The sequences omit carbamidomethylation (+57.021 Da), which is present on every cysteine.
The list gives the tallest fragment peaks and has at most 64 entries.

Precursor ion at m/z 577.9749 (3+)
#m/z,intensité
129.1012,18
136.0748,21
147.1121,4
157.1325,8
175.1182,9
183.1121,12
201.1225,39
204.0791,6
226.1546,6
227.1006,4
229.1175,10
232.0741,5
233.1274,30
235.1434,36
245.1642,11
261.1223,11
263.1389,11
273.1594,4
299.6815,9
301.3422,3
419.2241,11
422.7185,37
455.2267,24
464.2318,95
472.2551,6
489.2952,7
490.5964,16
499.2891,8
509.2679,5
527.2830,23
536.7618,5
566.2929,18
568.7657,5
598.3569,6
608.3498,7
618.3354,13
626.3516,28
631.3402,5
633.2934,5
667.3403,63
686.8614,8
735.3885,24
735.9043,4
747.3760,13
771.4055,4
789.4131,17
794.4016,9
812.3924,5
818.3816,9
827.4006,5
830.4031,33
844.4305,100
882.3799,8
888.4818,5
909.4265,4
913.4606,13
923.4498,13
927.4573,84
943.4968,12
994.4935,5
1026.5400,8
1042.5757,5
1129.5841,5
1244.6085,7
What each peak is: 175.1182 y1 +R, 489.2952 y3 +WK, 618.3354 y4 +E, 747.3760 y5 +E, 844.4305 y6 +P, 422.7185 y6²⁺, 943.4968 y7 +V, 472.2551 y7²⁺, 1042.5757 y8 +V, 686.8614 y11²⁺ +KDS, 735.3885 y12²⁺ +P, 490.5964 y12³⁺, 263.1389 b2 +YV, 789.4131 b7, 888.4818 b8 +V, 827.4006 y6-NH3, 771.4055 b7-H2O, 235.1434 a2, 527.2830 int(PKDSV), 626.3516 int(PKDSVV), 136.0748 imm. Y
Leading candidate: YVPKDSVVPEEWKR
Estimated confidence: 0.99
Modified residues: none
Elemental formula: C80H122N20O23
Monoisotopic mass: 1730.8992 Da
Error: +2.1 ppm
Share of listed intensity explained: 38%
From protein: Alveolin domain containing intermediate filament IMC1 (ALV1, A0A125YFV7)
Protein positions: 214-227
Species: Toxoplasma gondii

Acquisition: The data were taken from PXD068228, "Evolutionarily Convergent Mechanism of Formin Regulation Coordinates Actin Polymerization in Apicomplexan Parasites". Sample species: Toxoplasma gondii ME49. Experimental condition: strain: ME49; extract: in-gel tryptic digest. Enzyme used for proteolysis: trypsin. For these measurements the instrument was Orbitrap Eclipse.